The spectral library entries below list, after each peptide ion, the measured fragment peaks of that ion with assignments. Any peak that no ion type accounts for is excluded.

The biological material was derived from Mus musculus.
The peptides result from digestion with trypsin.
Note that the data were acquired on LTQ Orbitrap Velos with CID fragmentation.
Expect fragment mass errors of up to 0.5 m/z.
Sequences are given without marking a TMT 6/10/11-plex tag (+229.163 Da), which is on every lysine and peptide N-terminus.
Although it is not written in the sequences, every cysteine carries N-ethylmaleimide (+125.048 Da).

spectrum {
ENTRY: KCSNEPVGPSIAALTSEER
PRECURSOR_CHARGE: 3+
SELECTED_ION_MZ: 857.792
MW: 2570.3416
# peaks
573.48: 1.000 [b5^2], 671.61: 0.915 [b7^2], 622.14: 0.866 [b6^2],
700.13: 0.731 [b8^2], 559.40: 0.506 [a1], 1230.53: 0.486 [y12],
1173.60: 0.389 [y11], 876.42: 0.366 [y8], 1145.55: 0.366 [b5],
1427.64: 0.345 [y14 iso1], 1174.58: 0.325 [y11 iso1], 805.42: 0.310 [y7],
1426.69: 0.310 [y14], 884.21: 0.280 [b12^2], 877.40: 0.255 [y8 iso1],
791.87: 0.241 [b10^2], 714.17: 0.218 [y14^2], 1146.53: 0.192 [b5 iso1],
1026.82: 0.181 [b15^2], 621.24: 0.180 [y5], 1199.51: 0.171 [b18^2],
848.57: 0.170 [b11^2], 509.28: 0.159 [b4^2], 1341.65: 0.146 [b7],
1076.62: 0.127 [y10], 976.19: 0.125 [b14^2], 1342.68: 0.115 [b7 iso1],
919.51: 0.110 [b13^2], 304.27: 0.107 [y2], 1399.74: 0.103 [b8 iso1],
1134.55: 0.100 [b17^2], 1398.81: 0.100 [b8], 520.34: 0.097 [y4]
}
Reliability: firm

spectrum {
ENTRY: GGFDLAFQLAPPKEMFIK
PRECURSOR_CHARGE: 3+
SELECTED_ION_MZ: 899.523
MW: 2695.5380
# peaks
724.67: 1.000 [y8^2], 1249.63: 0.299 [b10], 1250.54: 0.226 [b10 iso1],
790.44: 0.225 [b6], 1447.80: 0.188 [y8], 606.32: 0.175 [b4],
1046.22: 0.160 [y14^2], 1178.68: 0.115 [b9], 1161.33: 0.114 [b17^2],
791.36: 0.109 [b6 iso1], 760.13: 0.106 [y9^2], 1065.56: 0.089 [b8],
937.49: 0.079 [b7], 1179.49: 0.069 [b9 iso1], 719.43: 0.069 [b5],
767.38: 0.057 [y4], 376.19: 0.056 [y1], 473.34: 0.054 [b3-18],
878.47: 0.052 [y5-18], 607.39: 0.052 [b4 iso1], 1066.73: 0.052 [b8 iso1]
}
Reliability: firm

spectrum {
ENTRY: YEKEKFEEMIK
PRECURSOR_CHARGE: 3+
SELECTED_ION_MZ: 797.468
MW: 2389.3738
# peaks
886.08: 1.000 [b8^2], 1008.21: 0.968 [b10^2], 821.63: 0.665 [b7^2],
756.88: 0.539 [b6^2 or y8^2], 951.42: 0.523 [b9^2], 749.52: 0.495 [y4],
691.92: 0.452 [y7^2], 934.94: 0.424 [y9^2], 376.30: 0.395 [y1],
623.83: 0.395 [y9^3], 620.39: 0.303 [y3], 878.54: 0.271 [y5],
1025.50: 0.243 [y6], 489.38: 0.218 [y2], 522.21: 0.210 [b2]
}
Reliability: firm